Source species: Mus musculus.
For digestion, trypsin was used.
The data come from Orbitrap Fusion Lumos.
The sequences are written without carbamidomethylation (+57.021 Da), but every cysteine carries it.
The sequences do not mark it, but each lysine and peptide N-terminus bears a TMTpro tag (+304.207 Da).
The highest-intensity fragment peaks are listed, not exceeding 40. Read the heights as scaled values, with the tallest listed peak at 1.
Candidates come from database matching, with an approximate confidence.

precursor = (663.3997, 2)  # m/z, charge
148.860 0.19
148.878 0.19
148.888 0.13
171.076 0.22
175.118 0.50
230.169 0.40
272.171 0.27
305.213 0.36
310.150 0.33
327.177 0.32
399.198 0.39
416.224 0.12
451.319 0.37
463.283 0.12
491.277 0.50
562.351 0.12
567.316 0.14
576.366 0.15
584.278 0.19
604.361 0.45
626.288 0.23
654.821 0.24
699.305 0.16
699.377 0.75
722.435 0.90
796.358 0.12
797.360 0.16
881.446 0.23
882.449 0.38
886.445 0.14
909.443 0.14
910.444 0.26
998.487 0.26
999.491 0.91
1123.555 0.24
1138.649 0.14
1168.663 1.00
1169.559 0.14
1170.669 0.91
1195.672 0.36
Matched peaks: 451.319 (y1 +K); 722.435 (y4 +EAA); 491.277 (b2 +GE); 604.361 (b3 +L); 463.283 (a2); 576.366 (a3); 305.213 (cleaved tag)
Interpretation: GELEAAK [80%]
Neutral mass: 1324.785 Da